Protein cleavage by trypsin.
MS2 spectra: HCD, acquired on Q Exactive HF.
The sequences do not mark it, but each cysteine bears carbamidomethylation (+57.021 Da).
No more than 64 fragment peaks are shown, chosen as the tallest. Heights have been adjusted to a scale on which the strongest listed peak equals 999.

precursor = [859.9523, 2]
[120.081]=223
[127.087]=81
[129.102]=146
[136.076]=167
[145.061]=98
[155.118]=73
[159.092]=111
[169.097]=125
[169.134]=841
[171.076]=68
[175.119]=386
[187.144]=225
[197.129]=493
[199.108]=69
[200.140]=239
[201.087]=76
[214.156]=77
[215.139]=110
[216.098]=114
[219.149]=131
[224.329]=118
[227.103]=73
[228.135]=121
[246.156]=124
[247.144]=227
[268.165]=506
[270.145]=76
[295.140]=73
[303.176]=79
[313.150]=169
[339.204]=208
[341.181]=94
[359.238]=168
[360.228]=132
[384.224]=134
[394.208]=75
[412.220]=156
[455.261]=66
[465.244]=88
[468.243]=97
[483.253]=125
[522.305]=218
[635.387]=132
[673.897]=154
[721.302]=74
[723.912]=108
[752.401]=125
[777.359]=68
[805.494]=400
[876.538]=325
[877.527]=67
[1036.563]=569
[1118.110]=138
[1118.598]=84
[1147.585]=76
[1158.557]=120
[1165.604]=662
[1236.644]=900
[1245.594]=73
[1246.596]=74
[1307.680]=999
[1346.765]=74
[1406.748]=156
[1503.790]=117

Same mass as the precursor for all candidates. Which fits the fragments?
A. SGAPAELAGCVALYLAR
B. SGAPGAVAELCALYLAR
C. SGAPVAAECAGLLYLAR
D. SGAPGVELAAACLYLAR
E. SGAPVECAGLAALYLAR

C, which is SGAPVAAECAGLLYLAR. Match counts for b and y ions: 12 for A, 11 for B, 19 for C, 11 for D and 13 for E.

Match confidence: 99%
Fragment assignments: {"immonium Y": 136.076, "b2": 145.061, "internal AP": 169.097, "internal PV-CO": 169.134, "y1": 175.119, "internal PV": 197.129, "internal AE": 201.087, "b3": 216.098, "y2": 246.156, "internal APV": 268.165, "b4-H2O": 295.140, "b4": 313.150, "internal APVA": 339.204, "y3": 359.238, "a5": 384.224, "b5-H2O": 394.208, "b5": 412.220, "a6": 455.261, "b6-H2O": 465.244, "internal PVAAE": 468.243, "b6": 483.253, "y4": 522.305, "y5": 635.387, "y14++": 752.401, "y7": 805.494, "y8": 876.538, "y9": 1036.563, "y10-H2O": 1147.585, "y10": 1165.604, "y11": 1236.644, "y12": 1307.680, "y13": 1406.748, "y14": 1503.790}